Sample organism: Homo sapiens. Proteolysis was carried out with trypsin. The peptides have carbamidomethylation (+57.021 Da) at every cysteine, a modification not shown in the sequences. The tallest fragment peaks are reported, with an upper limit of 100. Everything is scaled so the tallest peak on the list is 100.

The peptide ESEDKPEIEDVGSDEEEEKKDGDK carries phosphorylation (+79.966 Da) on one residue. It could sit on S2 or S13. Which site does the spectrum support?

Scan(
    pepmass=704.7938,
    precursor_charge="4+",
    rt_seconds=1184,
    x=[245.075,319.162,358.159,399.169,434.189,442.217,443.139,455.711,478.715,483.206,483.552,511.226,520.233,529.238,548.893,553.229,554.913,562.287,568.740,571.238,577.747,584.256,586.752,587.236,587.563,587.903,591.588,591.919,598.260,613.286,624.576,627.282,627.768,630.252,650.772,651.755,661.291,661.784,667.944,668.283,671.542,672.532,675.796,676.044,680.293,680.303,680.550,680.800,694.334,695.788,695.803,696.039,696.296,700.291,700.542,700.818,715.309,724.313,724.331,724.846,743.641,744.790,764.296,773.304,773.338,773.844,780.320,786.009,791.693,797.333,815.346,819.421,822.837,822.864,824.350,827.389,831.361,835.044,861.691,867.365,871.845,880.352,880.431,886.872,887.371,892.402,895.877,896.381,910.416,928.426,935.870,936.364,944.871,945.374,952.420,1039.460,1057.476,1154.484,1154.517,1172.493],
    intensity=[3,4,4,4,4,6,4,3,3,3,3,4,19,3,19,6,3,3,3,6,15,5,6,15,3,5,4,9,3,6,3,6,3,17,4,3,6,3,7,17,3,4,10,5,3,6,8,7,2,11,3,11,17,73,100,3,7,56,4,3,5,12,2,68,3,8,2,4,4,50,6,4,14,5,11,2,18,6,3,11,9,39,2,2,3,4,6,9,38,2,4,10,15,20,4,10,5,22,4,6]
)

ESEDKPEIEDVGS(+79.97)DEEEEKKDGDK, modified at S13. Compatible with y14^3+ at 548.893, y13^2+ at 773.304 and y15^2+ at 880.352: S13. Not compatible: S2.

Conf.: confident
Annotation:
- y3 +GDK, 319.162
- y4 +D, 434.189
- y5 +K, 562.287
- y7 +EK, 819.421
- y11^2+, 661.291
- y12^2+ +S(+79.97), 744.790
- y13^2+ +G, 773.304
- y14^2+ +V, 822.837
- y14^3+, 548.893
- y15^2+ +D, 880.352
- y15^3+, 587.236
- y16^2+ +E, 944.871
- y16^3+, 630.252
- y17^3+ +I, 667.944
- y20^3+ +KPE, 786.009
- y21^3+ +D, 824.350
- y22^3+ +E, 867.365
- y22^4+, 650.772
- y23^3+ +S, 896.381
- y23^4+, 672.532
- b7, 815.346
- b8 +I, 928.426
- b9 +E, 1057.476
- b9^2+, 529.238
- b10 +D, 1172.493
- b10^2+, 586.752
- y12-H3PO4^2+, 695.803
- y13-H3PO4^2+, 724.313
- y13-H2O^2+, 764.296
- y14-H3PO4^2+, 773.844
- y15-H3PO4^2+, 831.361
- y15-NH3^2+, 871.845
- y16-H3PO4^2+, 895.877
- y16-H2O^2+, 935.870
- y16-NH3^2+, 936.364
- y17-H3PO4^2+, 952.420
- b4-H2O, 443.139
- b5-H2O, 571.238
- b6-H2O, 668.283
- b7-H2O, 797.333
- b7-H2O^2+, 399.169
- b8-H2O, 910.416
- b8-H2O^2+, 455.711
- b9-H2O, 1039.460
- b9-H2O^2+, 520.233
- b10-H2O, 1154.484
- b10-H2O^2+, 577.747
- b11-H2O^2+, 627.282
- b11-NH3^2+, 627.768
- precursor-H3PO4^4+, 680.303
- precursor-H2O^4+, 700.291
- precursor-NH3^4+, 700.542
- int ED, 245.075
- int IED, 358.159
- int PEIED, 584.256
- precursor-H3PO4^4+ M+1, 680.550
- precursor-H3PO4^4+ M+2, 680.800
- y16^2+ M+1, 945.374